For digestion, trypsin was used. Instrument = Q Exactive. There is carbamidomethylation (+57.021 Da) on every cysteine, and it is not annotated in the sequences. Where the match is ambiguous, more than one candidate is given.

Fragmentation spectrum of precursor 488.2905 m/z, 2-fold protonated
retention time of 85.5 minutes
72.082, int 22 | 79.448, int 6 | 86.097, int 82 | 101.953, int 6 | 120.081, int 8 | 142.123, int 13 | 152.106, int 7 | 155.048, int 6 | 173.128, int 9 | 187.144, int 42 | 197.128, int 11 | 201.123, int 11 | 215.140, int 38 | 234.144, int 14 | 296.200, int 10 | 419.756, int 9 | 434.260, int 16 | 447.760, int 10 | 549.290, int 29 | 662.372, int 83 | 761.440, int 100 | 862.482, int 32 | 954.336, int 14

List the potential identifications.
1. LTVLDSLSK	0.99

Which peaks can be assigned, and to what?
72.082 (immonium V); 86.097 (immonium L/I); 173.128 (int(TV-CO)); 187.144 (a2+); 197.128 (b2-H2O+); 201.123 (int(TV)); 215.140 (b2+); 234.144 (y2+); 296.200 (b3-H2O+); 434.260 (y4+); 549.290 (y5+); 662.372 (y6+); 761.440 (y7+); 862.482 (y8+)

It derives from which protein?
Phosphoglycerate kinase (pgk, P65702, Salmonella typhimurium), residues 198 to 206 (other genes whose proteins hold it: 4).

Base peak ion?
The peak at m/z 761.440 is assigned to y7+, which represents the last 7 residues (VLDSLSK), charge 1+.

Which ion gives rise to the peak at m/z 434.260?
The ion y4+ gives the peak at m/z 434.260; it corresponds to the last 4 residues (SLSK), charge 1+.